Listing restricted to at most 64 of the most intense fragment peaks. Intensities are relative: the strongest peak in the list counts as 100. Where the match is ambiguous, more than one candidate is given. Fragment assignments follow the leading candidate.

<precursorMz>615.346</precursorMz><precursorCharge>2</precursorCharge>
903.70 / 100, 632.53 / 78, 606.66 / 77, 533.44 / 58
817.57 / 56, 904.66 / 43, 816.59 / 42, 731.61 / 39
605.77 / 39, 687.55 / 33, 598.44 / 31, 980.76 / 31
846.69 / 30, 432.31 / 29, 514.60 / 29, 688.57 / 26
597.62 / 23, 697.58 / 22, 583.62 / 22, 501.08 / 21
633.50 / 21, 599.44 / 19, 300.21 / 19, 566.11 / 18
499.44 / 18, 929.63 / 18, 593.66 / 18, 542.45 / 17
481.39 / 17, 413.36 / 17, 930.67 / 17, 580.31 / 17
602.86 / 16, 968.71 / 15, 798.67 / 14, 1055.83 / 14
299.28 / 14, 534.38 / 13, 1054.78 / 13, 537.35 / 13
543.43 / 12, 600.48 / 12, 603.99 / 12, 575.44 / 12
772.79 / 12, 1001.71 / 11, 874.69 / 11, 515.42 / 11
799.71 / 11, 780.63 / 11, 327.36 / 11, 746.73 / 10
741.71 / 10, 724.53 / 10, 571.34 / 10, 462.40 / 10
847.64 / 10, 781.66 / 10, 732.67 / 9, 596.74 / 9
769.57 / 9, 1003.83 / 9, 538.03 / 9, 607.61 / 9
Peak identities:
- 299.28: a4
- 327.36: b4
- 432.31: y4
- 481.39: b6-H2O
- 499.44: b6
- 533.44: y5
- 534.38: y5 M+1
- 566.11: y12++
- 598.44: b7
- 606.66: p-H2O++
- 632.53: y6
- 633.50: y6 M+1
- 697.58: b8
- 731.61: y7
- 732.67: y7 M+1
- 780.63: b9-H2O
- 798.67: b9
- 846.69: y8
- 847.64: y8 M+1
- 903.70: y9
- 904.66: y9 M+1
- 968.71: b11
- 1055.83: b12 or y11-H2O
Peptide matches: {"VGGLGDVVTGLSR": "99%"}
Mods: none | Explained intensity: 49% | Cleavages seen: 8 of 12 | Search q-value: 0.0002 | Organism: Selaginella moellendorffii

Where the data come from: The sample under study is from Selaginella moellendorffii. Sample conditions: run type: fraction series; material: green tissue; extract: native protein extract, size exclusion chromatography; fraction: SEC fraction 05. The proteins were cleaved with trypsin. Acquired on Orbitrap Fusion Lumos. Fragments were measured at unit resolution, so match them within 0.5 m/z.